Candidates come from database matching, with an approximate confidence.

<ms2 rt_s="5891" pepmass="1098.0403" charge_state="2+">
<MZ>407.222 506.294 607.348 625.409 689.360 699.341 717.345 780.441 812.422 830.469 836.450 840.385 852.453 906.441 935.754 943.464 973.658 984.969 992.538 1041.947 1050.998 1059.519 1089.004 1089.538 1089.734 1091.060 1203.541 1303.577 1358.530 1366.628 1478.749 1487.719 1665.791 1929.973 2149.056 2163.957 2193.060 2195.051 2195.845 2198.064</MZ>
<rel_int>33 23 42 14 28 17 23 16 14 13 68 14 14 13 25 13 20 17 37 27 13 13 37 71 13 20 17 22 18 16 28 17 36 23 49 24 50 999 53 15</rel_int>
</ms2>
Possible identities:
1) LSAASTWLEDEGVGATTVM[Oxidation]LK - 0.90
PTMs: oxidation on M19
Chemical formula: C95H155N23O34S
Share of listed intensity explained: 21%
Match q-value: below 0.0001
Protein: Hypoxia up-regulated protein 1 (HYOU1, Q9Y4L1)
Protein positions: 775-795
Protein's organism: Homo sapiens
Marked peaks:
407.222 → y3
506.294 → y4
607.348 → y5
836.450 → y8
992.538 → y10
1478.749 → y14
717.345 → b7
1203.541 → b11
1487.719 → b15
699.341 → b7-H2O
812.422 → b8-H2O
689.360 → a7
1089.538 → prec-NH3(2+)

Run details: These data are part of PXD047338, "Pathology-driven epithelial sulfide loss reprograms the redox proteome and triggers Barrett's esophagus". Sample: Homo sapiens. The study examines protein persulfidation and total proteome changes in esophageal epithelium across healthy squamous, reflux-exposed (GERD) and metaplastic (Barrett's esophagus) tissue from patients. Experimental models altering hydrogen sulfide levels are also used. The protein sample was treated with trypsin for digestion. Measured on timsTOF Pro 2.